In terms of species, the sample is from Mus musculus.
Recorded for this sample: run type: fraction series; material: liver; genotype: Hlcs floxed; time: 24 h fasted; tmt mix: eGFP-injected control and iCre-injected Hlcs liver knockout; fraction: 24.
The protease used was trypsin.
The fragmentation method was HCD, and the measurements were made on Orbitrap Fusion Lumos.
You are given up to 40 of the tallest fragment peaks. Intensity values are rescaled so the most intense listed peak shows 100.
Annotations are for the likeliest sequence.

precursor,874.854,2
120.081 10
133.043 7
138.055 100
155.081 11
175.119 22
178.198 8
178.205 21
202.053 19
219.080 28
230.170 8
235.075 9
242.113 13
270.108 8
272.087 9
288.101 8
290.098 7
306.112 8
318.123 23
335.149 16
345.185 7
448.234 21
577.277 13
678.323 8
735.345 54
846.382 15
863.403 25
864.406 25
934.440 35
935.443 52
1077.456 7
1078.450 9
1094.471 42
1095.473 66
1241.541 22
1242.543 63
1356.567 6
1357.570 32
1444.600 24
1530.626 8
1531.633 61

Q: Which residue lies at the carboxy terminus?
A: R, that is, arginine.

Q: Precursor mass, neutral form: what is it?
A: Subtract 1.00728 from the m/z and multiply the result by 2: 1747.693 Da.

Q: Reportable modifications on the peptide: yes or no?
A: Yes, namely oxidation on M2, carbamidomethylation on C7 and carbamidomethylation on C14.

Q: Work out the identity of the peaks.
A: 175.119 y1; 335.149 y2; 448.234 y3; 577.277 y4; 678.323 y5; 735.345 y6; 863.403 y7; 934.440 y8; 1094.471 y9; 1241.541 y10; 1356.567 y11; 1530.626 y13; 219.080 b2; 306.112 b3; 318.123 y2-NH3; 846.382 y7-NH3; 155.081 b2-CH4SO; 242.113 b3-CH4SO; 288.101 b3-H2O; 272.087 int(SSD-H2O); 290.098 int(SSD); 120.081 imm F; 133.043 imm C(cam); 864.406 y7+i

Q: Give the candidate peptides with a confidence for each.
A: AM[+15.9949]SSDFC[+57.0215]AQGTEIC[+57.0215]R (confidence 0.99)